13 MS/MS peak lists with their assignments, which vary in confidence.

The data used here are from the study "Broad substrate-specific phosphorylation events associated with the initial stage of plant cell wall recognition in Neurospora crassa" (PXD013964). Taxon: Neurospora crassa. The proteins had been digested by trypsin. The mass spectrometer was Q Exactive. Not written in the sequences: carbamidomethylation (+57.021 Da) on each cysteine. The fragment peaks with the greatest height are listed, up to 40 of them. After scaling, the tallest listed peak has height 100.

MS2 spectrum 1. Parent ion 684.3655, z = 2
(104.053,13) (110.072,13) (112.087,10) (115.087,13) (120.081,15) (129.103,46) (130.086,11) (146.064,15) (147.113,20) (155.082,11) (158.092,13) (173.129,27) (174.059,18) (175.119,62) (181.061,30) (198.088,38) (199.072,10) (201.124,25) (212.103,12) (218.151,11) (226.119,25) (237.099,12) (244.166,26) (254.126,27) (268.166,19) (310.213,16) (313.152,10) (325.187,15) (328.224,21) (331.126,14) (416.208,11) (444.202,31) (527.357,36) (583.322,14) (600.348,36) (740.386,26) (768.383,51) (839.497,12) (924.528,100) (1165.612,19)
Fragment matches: 924.528 -> y9; 175.119 -> y1; 768.383 -> b7; 600.348 -> y5; 444.202 -> b3; 740.386 -> a7; 226.119 -> PGA internal; 268.166 -> AVP internal; 174.059 -> b1; 325.187 -> VPQ internal; 146.064 -> a1; 583.322 -> y5-NH3; 158.092 -> y1-NH3; 104.053 -> immonium M; 416.208 -> a3; 313.152 -> PQS internal; 112.087 -> immonium R-NH3
Call: (+42.01)-MNRPGAVPQSLR
Match confidence: 90%

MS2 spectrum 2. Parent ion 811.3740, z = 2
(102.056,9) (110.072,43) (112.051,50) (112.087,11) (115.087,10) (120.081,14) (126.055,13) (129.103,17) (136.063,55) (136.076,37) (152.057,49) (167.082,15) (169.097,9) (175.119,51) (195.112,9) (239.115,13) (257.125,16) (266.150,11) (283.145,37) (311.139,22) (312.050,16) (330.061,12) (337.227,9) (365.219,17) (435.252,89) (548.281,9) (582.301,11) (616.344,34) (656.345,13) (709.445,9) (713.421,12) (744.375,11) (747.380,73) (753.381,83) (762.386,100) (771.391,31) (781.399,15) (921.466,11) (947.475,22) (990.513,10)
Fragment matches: 762.386 -> parent-H3PO4++; 435.252 -> y8++; 175.119 -> y1; 283.145 -> a2; 136.076 -> immonium Y; 616.344 -> y6; 311.139 -> b2; 120.081 -> immonium F; 112.087 -> immonium R-NH3
Call: YFTSSS(+79.97)PRPSVASR
Match confidence: 80%
Not ruled out: other, probability 20%

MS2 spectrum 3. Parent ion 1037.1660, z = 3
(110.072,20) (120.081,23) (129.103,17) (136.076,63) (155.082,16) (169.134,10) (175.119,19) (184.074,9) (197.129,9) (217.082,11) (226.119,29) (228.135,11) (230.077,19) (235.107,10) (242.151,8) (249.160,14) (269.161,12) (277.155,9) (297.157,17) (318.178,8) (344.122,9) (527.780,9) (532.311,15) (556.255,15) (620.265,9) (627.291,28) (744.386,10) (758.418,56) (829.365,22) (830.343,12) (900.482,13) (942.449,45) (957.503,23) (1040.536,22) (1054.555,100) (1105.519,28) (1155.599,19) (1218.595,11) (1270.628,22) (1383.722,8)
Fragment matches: 136.076 -> immonium Y; 942.449 -> b9; 627.291 -> b6; 1105.519 -> b10; 120.081 -> immonium F; 829.365 -> b8; 110.072 -> immonium H; 175.119 -> y1; 297.157 -> GAAP internal; 556.255 -> b5; 1218.595 -> b11; 744.386 -> y6; 235.107 -> a2; 344.122 -> NDN internal
Call: DFVGHAMALYLNDNYLDTP(+15.99)GAAPETIER
Match confidence: 90%

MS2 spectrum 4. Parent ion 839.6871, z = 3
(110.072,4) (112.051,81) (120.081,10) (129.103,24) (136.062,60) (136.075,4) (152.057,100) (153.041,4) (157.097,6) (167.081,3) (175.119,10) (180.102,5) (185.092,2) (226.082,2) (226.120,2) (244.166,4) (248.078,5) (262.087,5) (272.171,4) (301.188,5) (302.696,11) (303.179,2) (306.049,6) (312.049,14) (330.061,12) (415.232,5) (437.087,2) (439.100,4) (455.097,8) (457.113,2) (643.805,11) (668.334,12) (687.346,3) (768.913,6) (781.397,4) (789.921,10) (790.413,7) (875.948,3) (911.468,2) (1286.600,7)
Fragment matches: 129.103 -> a2; 643.805 -> y13++; 1286.600 -> y13; 157.097 -> b2; 301.188 -> y3; 244.166 -> y2; 687.346 -> y6; 875.948 -> y18-H3PO4++; 226.120 -> b3-H3PO4
Call: VGS(+79.97)SEEGS(+79.97)PLKPSGAATDDRDGPK
Match confidence: 55%
Not ruled out: VGSS(+79.97)EEGS(+79.97)PLKPSGAATDDRDGPK, probability 30%; other, probability 15%
Same sequence; the site is what is uncertain.

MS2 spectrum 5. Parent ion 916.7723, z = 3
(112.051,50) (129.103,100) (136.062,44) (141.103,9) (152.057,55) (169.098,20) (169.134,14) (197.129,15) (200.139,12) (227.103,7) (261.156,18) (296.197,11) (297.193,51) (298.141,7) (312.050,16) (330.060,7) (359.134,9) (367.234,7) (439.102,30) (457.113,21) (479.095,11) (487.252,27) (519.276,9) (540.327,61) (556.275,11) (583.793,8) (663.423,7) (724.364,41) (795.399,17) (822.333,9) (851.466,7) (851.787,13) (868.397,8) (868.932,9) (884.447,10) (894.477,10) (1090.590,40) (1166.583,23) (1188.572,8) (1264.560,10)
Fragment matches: 129.103 -> y1-H2O; 540.327 -> b5-H3PO4; 297.193 -> PAK internal; 724.364 -> y7-H3PO4; 1090.590 -> y11-H3PO4; 487.252 -> y4; 1166.583 -> b11-H3PO4; 261.156 -> y2; 795.399 -> y8-H3PO4; 556.275 -> y5-H3PO4; 296.197 -> PVV internal; 1264.560 -> b11; 894.477 -> y9-H3PO4; 822.333 -> y7; 519.276 -> b10-H3PO4++; 583.793 -> b11-H3PO4++; 1188.572 -> y11; 367.234 -> PVVA internal; 298.141 -> PAE internal
Call: RKTAT(+79.97)PAEEAEPAKPVVAPAS(+79.97)PENK
Match confidence: 75%
Not ruled out: RKT(+79.97)ATPAEEAEPAKPVVAPAS(+79.97)PENK, probability 10%
Same sequence; the site is what is uncertain.

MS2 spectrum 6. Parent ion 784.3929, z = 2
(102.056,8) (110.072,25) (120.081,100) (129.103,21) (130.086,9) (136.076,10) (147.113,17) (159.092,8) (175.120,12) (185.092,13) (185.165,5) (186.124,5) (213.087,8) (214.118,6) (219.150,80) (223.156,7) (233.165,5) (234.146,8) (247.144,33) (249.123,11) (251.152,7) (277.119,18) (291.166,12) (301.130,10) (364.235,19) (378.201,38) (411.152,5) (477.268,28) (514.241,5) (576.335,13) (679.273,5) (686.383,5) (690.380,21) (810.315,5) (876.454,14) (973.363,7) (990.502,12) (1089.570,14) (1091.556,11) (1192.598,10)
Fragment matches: 120.081 -> immonium F; 219.150 -> a2; 378.201 -> y4; 247.144 -> b2; 477.268 -> y5; 129.103 -> y1-H2O; 690.380 -> y7; 277.119 -> FE internal; 147.113 -> y1; 876.454 -> y8; 576.335 -> y6; 291.166 -> y3; 990.502 -> y9; 1091.556 -> y10; 249.123 -> FE-CO internal; 301.130 -> NW internal; 1192.598 -> y11; 130.086 -> y1-NH3; 234.146 -> y2; 102.056 -> immonium E; 159.092 -> immonium W; 214.118 -> NV internal; 186.124 -> NV-CO internal; 514.241 -> NWNV internal
Call: VFETTNWNVVSGSK
Match confidence: 99%

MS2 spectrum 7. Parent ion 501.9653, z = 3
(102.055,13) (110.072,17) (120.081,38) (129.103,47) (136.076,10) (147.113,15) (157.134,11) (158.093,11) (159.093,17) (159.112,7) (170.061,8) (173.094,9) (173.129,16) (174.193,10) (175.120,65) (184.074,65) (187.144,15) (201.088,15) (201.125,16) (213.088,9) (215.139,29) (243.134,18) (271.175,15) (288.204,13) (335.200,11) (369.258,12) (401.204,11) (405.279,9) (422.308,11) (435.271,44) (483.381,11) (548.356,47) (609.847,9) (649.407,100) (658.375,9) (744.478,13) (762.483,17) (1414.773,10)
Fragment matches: 649.407 -> y5; 175.120 -> y1; 548.356 -> y4; 435.271 -> y3; 120.081 -> immonium F; 215.139 -> a2; 243.134 -> b2; 762.483 -> y6; 201.125 -> TV internal; 173.129 -> TV-CO internal; 201.088 -> AE internal; 271.175 -> y2-NH3; 744.478 -> y6-H2O; 288.204 -> y2; 102.055 -> immonium E; 401.204 -> ETVA internal; 158.093 -> y1-NH3; 173.094 -> AE-CO internal
Call: IETVAEVLTLFLR
Match confidence: 99%

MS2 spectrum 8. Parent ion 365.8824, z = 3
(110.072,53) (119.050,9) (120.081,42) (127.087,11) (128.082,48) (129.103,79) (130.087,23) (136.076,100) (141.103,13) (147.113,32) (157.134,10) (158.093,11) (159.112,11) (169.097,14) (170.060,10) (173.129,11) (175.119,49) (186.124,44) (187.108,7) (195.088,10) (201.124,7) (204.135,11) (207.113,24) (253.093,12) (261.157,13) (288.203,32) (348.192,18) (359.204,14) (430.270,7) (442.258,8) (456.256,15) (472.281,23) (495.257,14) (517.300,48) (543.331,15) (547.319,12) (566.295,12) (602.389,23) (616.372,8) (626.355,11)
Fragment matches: 175.119 -> y1; 120.081 -> immonium F; 543.331 -> b5; 456.256 -> y4; 359.204 -> y3; 158.093 -> y1-NH3
Call: KPFVAPPPSR
Match confidence: 90%

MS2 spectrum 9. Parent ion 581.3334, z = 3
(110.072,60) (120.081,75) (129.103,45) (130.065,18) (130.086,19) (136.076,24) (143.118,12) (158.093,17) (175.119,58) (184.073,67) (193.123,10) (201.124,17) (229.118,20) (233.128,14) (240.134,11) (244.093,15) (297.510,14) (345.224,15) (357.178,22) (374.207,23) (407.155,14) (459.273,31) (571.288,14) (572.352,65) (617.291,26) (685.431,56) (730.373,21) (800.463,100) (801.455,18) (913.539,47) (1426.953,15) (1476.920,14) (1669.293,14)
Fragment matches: 800.463 -> y7; 572.352 -> y5; 175.119 -> y1; 685.431 -> y6; 913.539 -> y8; 459.273 -> y4; 617.291 -> b5; 136.076 -> immonium Y; 374.207 -> LPY internal; 357.178 -> b3; 730.373 -> b6; 229.118 -> DL internal; 158.093 -> y1-NH3; 201.124 -> DL-CO internal; 345.224 -> y3; 244.093 -> b2
Call: QDLPYLVLDLLNGLR
Match confidence: 99%

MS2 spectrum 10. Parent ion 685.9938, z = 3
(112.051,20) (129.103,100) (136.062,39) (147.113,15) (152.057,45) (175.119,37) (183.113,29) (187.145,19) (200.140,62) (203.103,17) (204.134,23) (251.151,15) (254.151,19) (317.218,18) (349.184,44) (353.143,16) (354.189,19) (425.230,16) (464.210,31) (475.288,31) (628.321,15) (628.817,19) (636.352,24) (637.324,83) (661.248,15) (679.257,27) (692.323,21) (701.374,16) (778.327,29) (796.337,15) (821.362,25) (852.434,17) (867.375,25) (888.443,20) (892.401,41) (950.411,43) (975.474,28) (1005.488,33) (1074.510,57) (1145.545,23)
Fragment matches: 129.103 -> y1-H2O; 950.411 -> b9-H2O; 475.288 -> y5; 778.327 -> b7-H2O; 975.474 -> y10; 679.257 -> b6-H2O; 867.375 -> b8; 204.134 -> y2; 888.443 -> y9; 354.189 -> b3-H3PO4; 317.218 -> y3; 425.230 -> b4-H3PO4; 147.113 -> y1; 796.337 -> b7
Call: RNT(+79.97)ASSVATLSSNPDGTLGK
Match confidence: 80%
Not ruled out: RNTAS(+79.97)SVATLSSNPDGTLGK, probability 15%
Same sequence; the site is what is uncertain.

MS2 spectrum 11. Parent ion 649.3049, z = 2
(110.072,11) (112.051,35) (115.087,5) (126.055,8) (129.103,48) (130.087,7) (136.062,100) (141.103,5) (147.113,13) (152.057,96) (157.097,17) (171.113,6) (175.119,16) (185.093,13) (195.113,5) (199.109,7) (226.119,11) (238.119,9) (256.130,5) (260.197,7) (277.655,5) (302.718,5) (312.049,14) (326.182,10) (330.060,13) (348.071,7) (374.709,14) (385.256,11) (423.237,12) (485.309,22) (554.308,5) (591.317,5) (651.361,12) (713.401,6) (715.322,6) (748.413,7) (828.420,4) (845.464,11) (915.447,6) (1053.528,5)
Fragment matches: 129.103 -> y1-H2O; 485.309 -> y4; 147.113 -> y1; 260.197 -> y2; 199.109 -> b2-NH3; 130.087 -> y1-NH3; 715.322 -> b7-H3PO4; 1053.528 -> b10-H3PO4
Call: KSAEDTT(+79.97)PQIK
Match confidence: 60%
Not ruled out: KS(+79.97)AEDTTPQIK, probability 15%; KSAEDT(+79.97)TPQIK, probability 10%
Same sequence; the site is what is uncertain.

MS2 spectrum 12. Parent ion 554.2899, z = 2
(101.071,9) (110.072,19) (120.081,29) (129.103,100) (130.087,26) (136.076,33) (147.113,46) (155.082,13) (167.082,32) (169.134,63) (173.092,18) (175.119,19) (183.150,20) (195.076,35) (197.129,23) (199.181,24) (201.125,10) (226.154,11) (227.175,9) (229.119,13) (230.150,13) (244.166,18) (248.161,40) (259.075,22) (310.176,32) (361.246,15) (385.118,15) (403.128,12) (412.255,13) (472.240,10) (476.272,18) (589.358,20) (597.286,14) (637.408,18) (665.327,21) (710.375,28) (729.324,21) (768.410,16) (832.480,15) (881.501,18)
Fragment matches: 129.103 -> y1-H2O; 147.113 -> y1; 248.161 -> y2; 130.087 -> y1-NH3; 259.075 -> b2-NH3; 729.324 -> b7-H2O; 589.358 -> y5; 476.272 -> y4; 832.480 -> y8; 361.246 -> y3; 230.150 -> y2-H2O; 403.128 -> b4-NH3; 101.071 -> a1
Call: QM(+15.99)SGVIDITK
Match confidence: 99%

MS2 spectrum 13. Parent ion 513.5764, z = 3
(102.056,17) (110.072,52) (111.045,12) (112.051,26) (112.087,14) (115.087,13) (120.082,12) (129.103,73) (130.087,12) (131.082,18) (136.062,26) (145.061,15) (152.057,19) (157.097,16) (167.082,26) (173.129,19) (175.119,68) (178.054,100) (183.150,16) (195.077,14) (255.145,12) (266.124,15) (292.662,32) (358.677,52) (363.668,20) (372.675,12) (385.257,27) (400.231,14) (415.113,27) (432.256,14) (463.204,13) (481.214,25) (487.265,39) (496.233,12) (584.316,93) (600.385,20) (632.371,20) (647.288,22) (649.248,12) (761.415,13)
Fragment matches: 584.316 -> y6; 175.119 -> y1; 110.072 -> immonium H; 487.265 -> y5; 292.662 -> y6++; 481.214 -> b4; 647.288 -> b6-H3PO4; 266.124 -> b2; 400.231 -> y4; 112.087 -> immonium R-NH3; 463.204 -> b4-H2O; 255.145 -> y2-NH3; 372.675 -> b7-H3PO4++
Call: HQQSPS(+79.97)PLPSAGPR
Match confidence: 90%
Not ruled out: HQQS(+79.97)PSPLPSAGPR, probability 10%
Same sequence; the site is what is uncertain.